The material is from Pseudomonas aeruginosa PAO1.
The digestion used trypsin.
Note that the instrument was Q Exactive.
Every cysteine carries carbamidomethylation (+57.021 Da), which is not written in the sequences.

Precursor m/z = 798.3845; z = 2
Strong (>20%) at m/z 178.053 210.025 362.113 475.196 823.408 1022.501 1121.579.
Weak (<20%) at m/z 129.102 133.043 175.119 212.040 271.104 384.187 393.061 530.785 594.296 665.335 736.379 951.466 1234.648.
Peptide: NSCLVAQSAAGQSFR
Conf.: 0.99
Mods: only the fixed ones | Calculated mass: 1594.7522 Da | Mass error: +1.4 ppm | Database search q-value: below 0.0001 | From protein: DUF4354 family protein (PA1934, Q9I2H0) | Location: 67-81 | Species: Pseudomonas aeruginosa | Precursor neutral mass: 1594.754 Da
Peak identities: y1 (175.119); y5 (594.296); y6 (665.335); y7 (736.379); y8 (823.408); y9 (951.466); y10 (1022.501); y11 (1121.579); y12 (1234.648); b3 (362.113); b4 (475.196); imm C(cam) (133.043)